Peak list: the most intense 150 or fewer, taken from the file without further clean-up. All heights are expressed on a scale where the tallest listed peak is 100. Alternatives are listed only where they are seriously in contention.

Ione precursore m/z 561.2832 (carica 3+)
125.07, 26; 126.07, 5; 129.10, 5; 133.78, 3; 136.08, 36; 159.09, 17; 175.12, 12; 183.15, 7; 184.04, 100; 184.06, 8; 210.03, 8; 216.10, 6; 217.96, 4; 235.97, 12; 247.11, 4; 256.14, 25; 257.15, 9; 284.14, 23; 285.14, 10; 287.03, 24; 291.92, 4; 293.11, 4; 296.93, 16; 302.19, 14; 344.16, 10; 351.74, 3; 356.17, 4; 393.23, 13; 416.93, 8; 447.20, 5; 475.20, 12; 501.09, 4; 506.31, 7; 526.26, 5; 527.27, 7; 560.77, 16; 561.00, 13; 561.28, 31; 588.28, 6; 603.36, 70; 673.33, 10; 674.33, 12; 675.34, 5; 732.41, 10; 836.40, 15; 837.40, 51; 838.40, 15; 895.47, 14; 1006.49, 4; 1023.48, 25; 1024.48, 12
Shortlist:
  SQQMLAQYEPLAFR, probability 99%
Molecular formula: C75H116N20O22S | Theoretical neutral mass: 1680.8294 Da | Error: -1.0 ppm | Intensity explained: 32% | Cleavages seen: 10 of 13 | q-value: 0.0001
Assignments: 136.08 (imm. Y), 175.12 (y1), 216.10 (b2), 302.19 (y5++), 344.16 (b3), 393.23 (y3), 447.20 (a4), 475.20 (b4), 506.31 (y4), 561.28 (parent+++), 588.28 (b5), 603.36 (y5), 732.41 (y6), 895.47 (y7), 1006.49 (y8-NH3)

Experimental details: The study covers Leishmania tarentolae and Trypanosoma cruzi cruzi. Protein cleavage by trypsin. Acquired on Q Exactive.